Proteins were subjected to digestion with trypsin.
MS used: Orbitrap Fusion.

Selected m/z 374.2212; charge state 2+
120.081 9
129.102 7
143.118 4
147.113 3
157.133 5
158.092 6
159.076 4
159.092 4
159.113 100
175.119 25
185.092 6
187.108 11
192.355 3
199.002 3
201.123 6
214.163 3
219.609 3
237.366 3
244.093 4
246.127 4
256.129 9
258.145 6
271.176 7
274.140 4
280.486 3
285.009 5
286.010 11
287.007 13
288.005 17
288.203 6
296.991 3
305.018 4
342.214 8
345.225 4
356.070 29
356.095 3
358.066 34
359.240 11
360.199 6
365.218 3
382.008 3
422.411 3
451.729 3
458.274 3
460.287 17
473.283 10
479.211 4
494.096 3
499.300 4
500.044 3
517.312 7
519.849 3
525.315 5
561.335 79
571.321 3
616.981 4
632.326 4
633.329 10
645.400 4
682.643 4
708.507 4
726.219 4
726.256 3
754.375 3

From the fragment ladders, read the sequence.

The precursor, m/z 374.2212 with charge state 2+, has neutral mass 746.428 Da.

The y ions, taken from the C-terminus, build up from water plus a proton (19.018):
y1 175.119: +156.101 = R
y2 288.203: +113.084 = L/I
y3 359.240: +71.037 = A
y4 460.287: +101.047 = T
y5 561.335: +101.048 = T
From the last y ion to the whole peptide (MH+): 186.10 = a mass that would fit S + V

So far the sequence reads <gap 186.10>TTALR, with masses in place of the unread parts. I and L are not distinguished.

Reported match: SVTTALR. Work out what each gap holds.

- SV: calculated 186.100, observed 186.10
Peptide mass: 746.429 Da (calculated).

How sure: 99%
Peak labels:
* 158.092 = y1-NH3
* 159.113 = a2
* 175.119 = y1
* 187.108 = b2
* 201.123 = VT internal
* 256.129 = TTA-H2O internal
* 271.176 = y2-NH3
* 274.140 = TTA internal
* 288.203 = y2
* 342.214 = y3-NH3
* 359.240 = y3
* 365.218 = parent-H2O²⁺
* 460.287 = y4
* 561.335 = y5